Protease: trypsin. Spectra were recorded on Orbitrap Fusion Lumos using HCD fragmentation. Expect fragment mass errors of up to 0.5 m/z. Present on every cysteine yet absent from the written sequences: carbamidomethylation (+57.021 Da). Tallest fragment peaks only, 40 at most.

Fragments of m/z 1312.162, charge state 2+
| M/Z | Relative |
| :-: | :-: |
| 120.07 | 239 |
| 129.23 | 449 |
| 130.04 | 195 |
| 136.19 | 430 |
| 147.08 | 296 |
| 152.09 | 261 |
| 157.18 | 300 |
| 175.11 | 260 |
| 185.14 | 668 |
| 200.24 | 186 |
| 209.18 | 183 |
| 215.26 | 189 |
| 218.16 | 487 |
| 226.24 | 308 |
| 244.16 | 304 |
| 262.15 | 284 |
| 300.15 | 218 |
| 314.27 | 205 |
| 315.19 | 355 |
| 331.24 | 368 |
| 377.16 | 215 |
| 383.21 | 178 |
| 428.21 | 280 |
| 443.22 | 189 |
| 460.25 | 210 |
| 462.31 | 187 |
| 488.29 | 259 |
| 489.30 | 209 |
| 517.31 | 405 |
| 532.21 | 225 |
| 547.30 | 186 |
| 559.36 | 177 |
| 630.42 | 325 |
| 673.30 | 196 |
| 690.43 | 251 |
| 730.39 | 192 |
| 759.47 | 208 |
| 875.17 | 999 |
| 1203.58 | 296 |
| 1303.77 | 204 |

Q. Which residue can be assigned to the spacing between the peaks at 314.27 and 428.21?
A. The difference is 113.94, which corresponds to asparagine (N), residue mass 114.04.

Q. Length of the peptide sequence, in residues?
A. 22 residues in total.

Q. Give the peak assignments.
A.
120.07 immonium F
129.23 y_1-H2O
147.08 y_1
157.18 a_2
185.14 b_2
200.24 y_2-H2O
218.16 y_2
314.27 b_3
331.24 y_3
428.21 b_4
443.22 y_4-NH3
460.25 y_4
517.31 y_5
547.30 a_5
630.42 y_6
673.30 b_6-NH3
690.43 b_6
759.47 y_7
1203.58 b_20^2

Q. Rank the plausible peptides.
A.
1) IAENFDVWDFRLDKDELGEIAK - almost certain, 99%

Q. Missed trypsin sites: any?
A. Yes, 2: after R11 and K14.